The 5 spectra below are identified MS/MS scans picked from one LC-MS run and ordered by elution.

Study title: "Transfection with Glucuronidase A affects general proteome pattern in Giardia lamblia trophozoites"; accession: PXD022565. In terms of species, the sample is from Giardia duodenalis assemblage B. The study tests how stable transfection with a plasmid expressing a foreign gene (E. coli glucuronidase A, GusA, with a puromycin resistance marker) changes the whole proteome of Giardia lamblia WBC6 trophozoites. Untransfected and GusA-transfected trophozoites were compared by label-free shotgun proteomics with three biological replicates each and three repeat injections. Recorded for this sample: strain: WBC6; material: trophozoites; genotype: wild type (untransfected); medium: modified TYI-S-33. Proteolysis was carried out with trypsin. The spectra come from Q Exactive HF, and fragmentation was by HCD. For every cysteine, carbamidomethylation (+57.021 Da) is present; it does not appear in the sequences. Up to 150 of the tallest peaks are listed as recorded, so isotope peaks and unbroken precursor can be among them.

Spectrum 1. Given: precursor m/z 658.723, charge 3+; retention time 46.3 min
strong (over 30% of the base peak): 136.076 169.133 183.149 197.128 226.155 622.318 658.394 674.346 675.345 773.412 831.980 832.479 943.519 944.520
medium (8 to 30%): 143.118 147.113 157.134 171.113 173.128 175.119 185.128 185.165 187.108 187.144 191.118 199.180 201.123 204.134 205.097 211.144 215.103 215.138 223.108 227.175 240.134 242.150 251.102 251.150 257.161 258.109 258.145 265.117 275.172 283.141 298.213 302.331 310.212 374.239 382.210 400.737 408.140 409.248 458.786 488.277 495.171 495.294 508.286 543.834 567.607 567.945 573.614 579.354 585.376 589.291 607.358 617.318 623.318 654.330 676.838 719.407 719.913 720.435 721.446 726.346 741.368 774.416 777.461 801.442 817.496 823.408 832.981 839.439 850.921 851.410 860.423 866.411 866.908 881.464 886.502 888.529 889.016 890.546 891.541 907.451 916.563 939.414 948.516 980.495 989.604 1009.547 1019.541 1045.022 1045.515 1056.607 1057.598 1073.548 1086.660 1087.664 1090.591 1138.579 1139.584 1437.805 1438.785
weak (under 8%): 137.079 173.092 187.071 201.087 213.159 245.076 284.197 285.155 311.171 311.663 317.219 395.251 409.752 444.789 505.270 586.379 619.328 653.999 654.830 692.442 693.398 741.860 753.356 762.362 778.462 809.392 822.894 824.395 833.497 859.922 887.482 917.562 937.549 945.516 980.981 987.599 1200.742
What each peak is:
147.113 y1
204.134 y2
317.219 y3
374.239 y4
488.277 y5
617.318 y6
674.346 y7
773.412 y8
886.502 y9
943.519 y10
1056.607 y11
1437.805 y15
719.407 y15²⁺
831.980 y17²⁺
888.529 y18²⁺
197.128 b2
310.212 b3
817.496 b8
409.248 b8²⁺
916.563 b9
458.786 b9²⁺
1086.660 b11
543.834 b11²⁺
187.108 y2-NH3
400.737 b8-NH3²⁺
169.133 a2
283.141 internal PGQ
284.197 internal LGL
285.155 internal GQV
382.210 internal PGQV
495.294 internal PGQVL
508.286 internal PKPGQ
607.358 internal PKPGQV
409.752 b8²⁺ isotope
675.345 y7 isotope
719.913 y15²⁺ isotope
774.416 y8 isotope
832.479 y17²⁺ isotope
832.981 y17²⁺ 2nd isotope
917.562 b9 isotope
944.520 y10 isotope
945.516 y10 2nd isotope
1087.664 b11 isotope
Top candidate: VPIPKPGQVLGLVGENGIGK as its M+2 isotope
How sure: near certain, 99%
Runners-up: none

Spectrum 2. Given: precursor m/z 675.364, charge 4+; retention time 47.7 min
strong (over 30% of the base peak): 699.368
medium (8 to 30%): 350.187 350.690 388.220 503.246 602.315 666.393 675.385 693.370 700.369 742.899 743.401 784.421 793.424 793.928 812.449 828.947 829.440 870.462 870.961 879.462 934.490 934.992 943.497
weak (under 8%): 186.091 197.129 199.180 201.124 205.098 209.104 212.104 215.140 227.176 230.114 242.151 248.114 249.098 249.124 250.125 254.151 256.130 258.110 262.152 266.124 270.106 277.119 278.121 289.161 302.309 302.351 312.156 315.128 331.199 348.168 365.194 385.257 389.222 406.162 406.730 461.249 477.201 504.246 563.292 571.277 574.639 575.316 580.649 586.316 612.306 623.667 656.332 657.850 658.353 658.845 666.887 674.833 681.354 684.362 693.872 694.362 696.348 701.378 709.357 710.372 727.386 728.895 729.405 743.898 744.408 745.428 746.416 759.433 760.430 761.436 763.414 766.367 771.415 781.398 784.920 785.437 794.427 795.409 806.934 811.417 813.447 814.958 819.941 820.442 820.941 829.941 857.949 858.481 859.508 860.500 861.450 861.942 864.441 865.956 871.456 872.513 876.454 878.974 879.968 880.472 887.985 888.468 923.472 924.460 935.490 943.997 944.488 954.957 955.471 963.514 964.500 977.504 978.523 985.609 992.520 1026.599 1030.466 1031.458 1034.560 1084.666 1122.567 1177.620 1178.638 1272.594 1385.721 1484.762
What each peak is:
331.199 y3
388.220 y4
503.246 y5
602.315 y6
699.368 y7
350.187 y7²⁺
812.449 y8
406.730 y8²⁺
205.098 b2
575.316 b5
745.428 b7
876.454 b8
977.504 b9
1177.620 b11
657.850 b12²⁺
1385.721 b13
693.370 b13²⁺
742.899 b14²⁺
793.424 b15²⁺
828.947 b16²⁺
879.462 b17²⁺
943.497 b18²⁺
681.354 y7-H2O
795.409 y8-NH3
923.472 y9-NH3
684.362 b13-H2O²⁺
784.421 b15-H2O²⁺
819.941 b16-H2O²⁺
870.462 b17-H2O²⁺
934.490 b18-H2O²⁺
197.129 internal PV
201.124 internal TV
209.104 internal HA
212.104 internal TQ-H2O
230.114 internal TQ
242.151 internal QL
270.106 internal DGP
312.156 internal PVD
350.690 y7²⁺ isotope
389.222 y4 isotope
504.246 y5 isotope
658.353 b12²⁺ isotope
693.872 b13²⁺ isotope
700.369 y7 isotope
701.378 y7 2nd isotope
743.401 b14²⁺ isotope
743.898 b14²⁺ 2nd isotope
784.920 b15-H2O²⁺ isotope
793.928 b15²⁺ isotope
794.427 b15²⁺ 2nd isotope
813.447 y8 isotope
820.442 b16-H2O²⁺ isotope
820.941 b16-H2O²⁺ 2nd isotope
870.961 b17-H2O²⁺ isotope
871.456 b17-H2O²⁺ 2nd isotope
879.968 b17²⁺ isotope
880.472 b17²⁺ 2nd isotope
934.992 b18-H2O²⁺ isotope
935.490 b18-H2O²⁺ 2nd isotope
943.997 b18²⁺ isotope
Top candidate: FGIKEGLMTTVHAVTATQLPVDGPSK as its M+1 isotope
How sure: near certain, 99%
Runners-up: none

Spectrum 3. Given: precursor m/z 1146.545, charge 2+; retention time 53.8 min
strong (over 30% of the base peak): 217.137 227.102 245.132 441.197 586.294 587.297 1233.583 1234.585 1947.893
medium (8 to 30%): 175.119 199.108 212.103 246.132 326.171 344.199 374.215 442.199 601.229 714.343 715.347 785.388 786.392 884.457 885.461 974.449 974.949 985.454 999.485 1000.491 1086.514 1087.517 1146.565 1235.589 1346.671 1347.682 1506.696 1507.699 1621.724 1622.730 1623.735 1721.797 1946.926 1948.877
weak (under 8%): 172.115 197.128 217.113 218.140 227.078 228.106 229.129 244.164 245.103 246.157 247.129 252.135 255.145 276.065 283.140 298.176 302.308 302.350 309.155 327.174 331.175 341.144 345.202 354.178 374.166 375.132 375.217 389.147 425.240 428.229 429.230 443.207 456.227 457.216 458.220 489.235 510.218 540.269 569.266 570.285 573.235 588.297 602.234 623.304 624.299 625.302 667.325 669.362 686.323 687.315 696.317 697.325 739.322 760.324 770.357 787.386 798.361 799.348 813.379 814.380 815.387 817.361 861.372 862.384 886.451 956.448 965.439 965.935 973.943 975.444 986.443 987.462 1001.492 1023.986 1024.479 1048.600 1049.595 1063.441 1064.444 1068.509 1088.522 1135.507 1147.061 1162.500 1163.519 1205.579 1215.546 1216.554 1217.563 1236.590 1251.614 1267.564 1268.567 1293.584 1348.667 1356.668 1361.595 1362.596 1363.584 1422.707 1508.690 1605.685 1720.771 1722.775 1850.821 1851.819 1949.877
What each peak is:
175.119 y1
246.157 y2
374.215 y3
489.235 y4
586.294 y5
714.343 y6
785.388 y7
884.457 y8
999.485 y9
1086.514 y10
1233.583 y11
1346.671 y12
1506.696 y13
1621.724 y14
1720.771 y15
973.943 y17²⁺
245.132 b2
344.199 b3
669.362 b6
229.129 y2-NH3
569.266 y5-NH3
697.325 y6-NH3
1068.509 y10-H2O
1216.554 y11-NH3
965.439 y17-NH3²⁺
217.137 a2
197.128 internal VP
199.108 internal PE-CO
227.102 internal PE
276.065 internal DC
326.171 internal VPE
341.144 internal QPD
375.132 internal VDC
389.147 internal DCI
425.240 internal VPEV
441.197 internal PEVD
601.229 internal PEVDC
218.140 a2 isotope
228.106 internal PE isotope
246.132 b2 isotope
327.174 internal VPE isotope
345.202 b3 isotope
375.217 y3 isotope
442.199 internal PEVD isotope
443.207 internal PEVD 2nd isotope
587.297 y5 isotope
588.297 y5 2nd isotope
602.234 internal PEVDC isotope
715.347 y6 isotope
786.392 y7 isotope
885.461 y8 isotope
965.935 y17-NH3²⁺ isotope
974.449 y17²⁺ isotope
974.949 y17²⁺ 2nd isotope
975.444 y17²⁺ 3rd isotope
1000.491 y9 isotope
1001.492 y9 2nd isotope
1087.517 y10 isotope
1088.522 y10 2nd isotope
1217.563 y11-NH3 isotope
1234.585 y11 isotope
1235.589 y11 2nd isotope
1236.590 y11 3rd isotope
1347.682 y12 isotope
1507.699 y13 isotope
1508.690 y13 2nd isotope
1622.730 y14 isotope
1623.735 y14 2nd isotope
Top candidate: MIVPEVDCIFSDVAQPDQAR as its M+2 isotope
How sure: near certain, 99%
Runners-up: none

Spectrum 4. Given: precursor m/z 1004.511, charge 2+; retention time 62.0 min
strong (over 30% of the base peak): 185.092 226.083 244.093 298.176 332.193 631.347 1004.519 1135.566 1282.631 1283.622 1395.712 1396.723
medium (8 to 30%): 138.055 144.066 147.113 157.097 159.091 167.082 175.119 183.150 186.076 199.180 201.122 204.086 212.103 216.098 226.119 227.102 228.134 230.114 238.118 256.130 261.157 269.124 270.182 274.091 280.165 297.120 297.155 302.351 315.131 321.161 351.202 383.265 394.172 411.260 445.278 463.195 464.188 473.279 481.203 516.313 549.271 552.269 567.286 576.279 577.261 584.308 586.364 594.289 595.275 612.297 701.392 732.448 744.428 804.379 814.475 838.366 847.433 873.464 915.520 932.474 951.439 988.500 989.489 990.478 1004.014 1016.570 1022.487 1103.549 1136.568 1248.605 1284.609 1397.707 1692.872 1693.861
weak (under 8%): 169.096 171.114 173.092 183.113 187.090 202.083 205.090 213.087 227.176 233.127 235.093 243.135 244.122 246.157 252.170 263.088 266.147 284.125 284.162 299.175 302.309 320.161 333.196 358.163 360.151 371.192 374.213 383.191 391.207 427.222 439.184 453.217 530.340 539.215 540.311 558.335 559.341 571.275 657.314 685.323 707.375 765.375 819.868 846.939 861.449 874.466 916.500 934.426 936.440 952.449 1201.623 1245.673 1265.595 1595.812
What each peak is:
147.113 y1
261.157 y2
332.193 y3
445.278 y4
516.313 y5
631.347 y6
744.428 y7
873.464 y8
988.500 y9
1135.566 y10
1282.631 y11
1395.712 y12
1595.812 y14
1692.872 y15
846.939 y15²⁺
244.093 b2
315.131 b3
612.297 b6
1265.595 y11-NH3
226.083 b2-H2O
297.120 b3-H2O
394.172 b4-H2O
481.203 b5-H2O
594.289 b6-H2O
595.275 b6-NH3
707.375 b7-H2O
216.098 a2
584.308 a6
1004.014 prec²⁺
157.097 internal PS-CO
167.082 internal PS-H2O
169.096 internal AP
183.113 internal SI-H2O
185.092 internal PS
199.180 internal II-CO
201.122 internal SI
227.176 internal II
238.118 internal APS-H2O
243.135 internal EI
256.130 internal APS
280.165 internal PSI-H2O
298.176 internal PSI
358.163 internal DEI
371.192 internal DAIA
411.260 internal PSII
539.215 internal FFDE
333.196 y3 isotope
874.466 y8 isotope
1004.519 prec²⁺ isotope
1136.568 y10 isotope
1396.723 y12 isotope
1693.861 y15 isotope
Top candidate: ENAPSIIFFDEIDAIANK as its M+1 isotope
How sure: near certain, 99%
Runners-up: none

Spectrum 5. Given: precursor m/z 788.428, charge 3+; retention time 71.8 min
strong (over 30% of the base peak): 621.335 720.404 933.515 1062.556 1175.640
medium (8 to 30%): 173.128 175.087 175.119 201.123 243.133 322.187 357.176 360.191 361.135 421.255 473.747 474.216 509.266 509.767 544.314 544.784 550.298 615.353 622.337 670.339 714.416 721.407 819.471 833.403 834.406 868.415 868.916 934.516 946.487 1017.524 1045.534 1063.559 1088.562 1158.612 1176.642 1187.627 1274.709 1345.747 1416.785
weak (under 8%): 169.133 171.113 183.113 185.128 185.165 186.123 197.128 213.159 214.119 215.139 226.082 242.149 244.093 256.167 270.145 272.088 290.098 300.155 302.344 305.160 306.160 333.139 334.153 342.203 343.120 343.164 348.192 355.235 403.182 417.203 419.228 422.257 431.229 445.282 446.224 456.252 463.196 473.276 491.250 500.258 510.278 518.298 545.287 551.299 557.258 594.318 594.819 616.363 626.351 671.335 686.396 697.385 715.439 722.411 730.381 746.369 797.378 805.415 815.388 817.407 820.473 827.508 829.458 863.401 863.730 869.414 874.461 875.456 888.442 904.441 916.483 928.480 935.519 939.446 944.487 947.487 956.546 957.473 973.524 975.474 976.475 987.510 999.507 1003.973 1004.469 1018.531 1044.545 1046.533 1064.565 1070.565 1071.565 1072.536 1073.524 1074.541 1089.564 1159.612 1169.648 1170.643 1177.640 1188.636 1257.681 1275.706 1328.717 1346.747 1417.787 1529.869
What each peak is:
175.119 y1
322.187 y2
421.255 y3
550.298 y4
621.335 y5
720.404 y6
819.471 y7
933.515 y8
1062.556 y9
1175.640 y10
1274.709 y11
1345.747 y12
1416.785 y13
1529.869 y14
201.123 b2
403.182 b4
474.216 b5
670.339 b7
833.403 b8
946.487 b9
1017.524 b10
1088.562 b11
1187.627 b12
305.160 y2-NH3
916.483 y8-NH3
1044.545 y9-H2O
1045.534 y9-NH3
1158.612 y10-NH3
1257.681 y11-NH3
1328.717 y12-NH3
183.113 b2-H2O
270.145 b3-H2O
815.388 b8-H2O
928.480 b9-H2O
999.507 b10-H2O
173.128 a2
446.224 a5
169.133 internal PV-CO
171.113 internal AV
185.128 internal LA
185.165 internal VL-CO
186.123 internal NV-CO
197.128 internal PV
213.159 internal VL
214.119 internal NV
215.139 internal LE-CO
226.082 internal EN-H2O
242.149 internal AAV
243.133 internal LE
244.093 internal EN
256.167 internal LAA
272.088 internal SSD-H2O
290.098 internal SSD
300.155 internal VAE
342.203 internal VLE
348.192 internal YLA
355.235 internal LAAV
357.176 internal LEN
360.191 internal PVY
361.135 internal SSDA
419.228 internal YLAA
431.229 internal APVY
473.276 internal PVYL
544.314 internal PVYLA
615.353 internal PVYLAA
422.257 y3 isotope
551.299 y4 isotope
622.337 y5 isotope
721.407 y6 isotope
722.411 y6 2nd isotope
820.473 y7 isotope
834.406 b8 isotope
934.516 y8 isotope
935.519 y8 2nd isotope
947.487 b9 isotope
1018.531 b10 isotope
1046.533 y9-NH3 isotope
1063.559 y9 isotope
1064.565 y9 2nd isotope
1089.564 b11 isotope
1159.612 y10-NH3 isotope
1176.642 y10 isotope
1177.640 y10 2nd isotope
1188.636 b12 isotope
1275.706 y11 isotope
1346.747 y12 isotope
1417.787 y13 isotope
Top candidate: ISSDAPVYLAAVLENVVAEVFR as its M+1 isotope
How sure: near certain, 99%
Runners-up: none